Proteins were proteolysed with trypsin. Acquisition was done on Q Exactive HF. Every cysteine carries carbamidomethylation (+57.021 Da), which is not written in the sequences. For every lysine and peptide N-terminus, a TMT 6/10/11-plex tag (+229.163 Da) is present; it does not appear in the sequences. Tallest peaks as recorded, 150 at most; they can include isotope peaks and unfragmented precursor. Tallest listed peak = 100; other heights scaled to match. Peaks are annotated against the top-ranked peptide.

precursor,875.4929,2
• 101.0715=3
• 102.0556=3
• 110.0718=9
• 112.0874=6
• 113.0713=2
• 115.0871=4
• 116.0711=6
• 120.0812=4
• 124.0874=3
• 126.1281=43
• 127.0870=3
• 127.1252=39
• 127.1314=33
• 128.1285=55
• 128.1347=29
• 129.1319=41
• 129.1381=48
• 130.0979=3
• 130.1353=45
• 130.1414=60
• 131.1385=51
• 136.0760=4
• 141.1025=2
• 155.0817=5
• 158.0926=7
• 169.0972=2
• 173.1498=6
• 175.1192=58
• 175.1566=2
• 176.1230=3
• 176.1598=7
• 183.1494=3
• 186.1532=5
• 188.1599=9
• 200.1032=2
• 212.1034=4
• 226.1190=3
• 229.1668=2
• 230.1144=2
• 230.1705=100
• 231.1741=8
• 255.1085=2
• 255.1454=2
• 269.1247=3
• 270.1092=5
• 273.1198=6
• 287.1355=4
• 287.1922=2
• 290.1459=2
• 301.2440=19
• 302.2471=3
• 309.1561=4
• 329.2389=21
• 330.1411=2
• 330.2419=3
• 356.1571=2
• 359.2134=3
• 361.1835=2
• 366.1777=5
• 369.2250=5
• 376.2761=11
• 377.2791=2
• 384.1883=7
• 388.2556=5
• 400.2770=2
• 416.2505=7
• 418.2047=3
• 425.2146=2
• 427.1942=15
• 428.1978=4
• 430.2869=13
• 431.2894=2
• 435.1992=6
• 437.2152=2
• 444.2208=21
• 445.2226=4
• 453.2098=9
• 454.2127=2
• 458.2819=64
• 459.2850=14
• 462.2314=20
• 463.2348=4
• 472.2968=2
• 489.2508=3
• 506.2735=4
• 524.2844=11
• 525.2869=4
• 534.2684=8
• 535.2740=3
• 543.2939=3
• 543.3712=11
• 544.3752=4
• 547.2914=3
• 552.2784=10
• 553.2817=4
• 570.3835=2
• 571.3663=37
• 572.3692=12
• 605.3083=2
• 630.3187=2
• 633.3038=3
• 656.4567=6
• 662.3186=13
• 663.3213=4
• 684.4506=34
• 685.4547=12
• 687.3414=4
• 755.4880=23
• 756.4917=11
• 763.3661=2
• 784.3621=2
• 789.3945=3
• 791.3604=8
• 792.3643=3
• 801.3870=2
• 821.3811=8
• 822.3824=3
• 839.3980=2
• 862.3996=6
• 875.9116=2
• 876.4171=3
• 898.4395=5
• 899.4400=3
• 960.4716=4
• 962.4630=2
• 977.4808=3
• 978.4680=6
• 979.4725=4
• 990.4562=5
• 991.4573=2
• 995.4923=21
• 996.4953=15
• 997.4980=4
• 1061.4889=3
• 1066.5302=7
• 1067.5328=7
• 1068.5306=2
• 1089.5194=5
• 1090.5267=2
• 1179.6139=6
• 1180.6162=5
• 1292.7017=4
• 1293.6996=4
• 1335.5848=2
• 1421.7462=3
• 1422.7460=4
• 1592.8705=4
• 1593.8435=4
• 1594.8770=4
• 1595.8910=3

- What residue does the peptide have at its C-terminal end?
  R, arginine.

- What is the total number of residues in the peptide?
  Its length is 15 residues.

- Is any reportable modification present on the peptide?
  No reportable modification.

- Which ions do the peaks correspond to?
  y1 +R 175.1192, y2 +D 290.1459, y4 +PG 444.2208, y5 +V 543.2939, y6 +S 630.3187, y7 +G 687.3414, y8 +N 801.3870, y9 +P 898.4395, y10 +P 995.4923, y11 +A 1066.5302, y12 +L 1179.6139, y13 +I 1292.7017, y14 +E 1421.7462, b1 +V 329.2389, b2 +E 458.2819, b3 +I 571.3663, b4 +L 684.4506, b5 +A 755.4880, y1-NH3 158.0926, y2-NH3 273.1198, y3-NH3 330.1411, y4-NH3 427.1942, y8-NH3 784.3621, y10-H2O 977.4808, y10-NH3 978.4680, a1 301.2440, a2 430.2869, a3 543.3712, a4 656.4567, int. PG-CO 127.0870, int. AP-CO 141.1025, int. PG 155.0817, int. AP 169.0972, int. PN 212.1034, int. PNG 269.1247, int. PGD 270.1092, int. PPN 309.1561, int. PNGS 356.1571, int. PPNG 366.1777, int. PPNGS 453.2098, int. PPNGSV 552.2784, imm(E) 102.0556, imm(R-NH3) 112.0874, whole tag 230.1705, reporter 126.1281, reporter 127.1252, reporter 127.1314, reporter 128.1285, reporter 128.1347, reporter 129.1319, reporter 129.1381, reporter 130.1353, reporter 130.1414, reporter 131.1385, y1 isotope 176.1230, whole tag isotope 231.1741, a1 isotope 302.2471, b1 isotope 330.2419, y4-NH3 isotope 428.1978, a2 isotope 431.2894, y4 isotope 445.2226, int. PPNGS isotope 454.2127, b2 isotope 459.2850, a3 isotope 544.3752, int. PPNGSV isotope 553.2817, b3 isotope 572.3692, b4 isotope 685.4547, b5 isotope 756.4917, y9 isotope 899.4400, y10-NH3 isotope 979.4725, y10 isotope 996.4953, y10 2nd isotope 997.4980, y11 isotope 1067.5328, y11 2nd isotope 1068.5306, y12 isotope 1180.6162, y13 isotope 1293.6996, y14 isotope 1422.7460

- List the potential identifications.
  VEILAPPNGSVPGDR
Posterior probability: 0.99

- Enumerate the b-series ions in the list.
  b1, b2, b3, b4 and b5.

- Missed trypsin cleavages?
  None.

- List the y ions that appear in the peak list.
  y1, y2, y4, y5, y6, y7, y8, y9, y10, y11, y12, y13 and y14.